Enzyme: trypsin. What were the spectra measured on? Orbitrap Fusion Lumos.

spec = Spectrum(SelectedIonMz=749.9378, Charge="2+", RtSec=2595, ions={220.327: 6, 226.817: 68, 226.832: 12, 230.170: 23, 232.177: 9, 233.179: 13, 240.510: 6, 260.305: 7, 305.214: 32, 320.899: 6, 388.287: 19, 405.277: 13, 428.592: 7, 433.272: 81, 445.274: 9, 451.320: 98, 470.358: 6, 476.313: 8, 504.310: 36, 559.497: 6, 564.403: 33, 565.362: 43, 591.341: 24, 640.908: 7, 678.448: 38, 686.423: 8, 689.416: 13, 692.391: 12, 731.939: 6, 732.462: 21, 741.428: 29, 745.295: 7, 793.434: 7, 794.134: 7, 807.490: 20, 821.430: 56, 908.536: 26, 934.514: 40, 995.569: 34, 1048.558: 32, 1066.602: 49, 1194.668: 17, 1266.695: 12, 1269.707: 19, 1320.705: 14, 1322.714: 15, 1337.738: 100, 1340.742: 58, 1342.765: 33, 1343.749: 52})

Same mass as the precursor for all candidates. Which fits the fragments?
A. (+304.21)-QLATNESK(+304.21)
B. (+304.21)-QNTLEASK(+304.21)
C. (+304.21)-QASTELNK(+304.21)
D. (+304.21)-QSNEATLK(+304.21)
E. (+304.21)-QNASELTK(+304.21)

(C)
The b and y ions that match come to 4 for A, 4 for B, 14 for C, 5 for D and 4 for E.

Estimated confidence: confident, 99%
Fragment matches:
451.320  y1
433.272  b1
821.430  b5
1066.602  y7
565.362  y2
934.514  b6
678.448  y3
504.310  b2
995.569  y6
1048.558  b7
305.214  tag ion
741.428  parent-NH3^2+
908.536  y5
591.341  b3
807.490  y4
405.277  a1
692.391  b4
476.313  a2
793.434  a5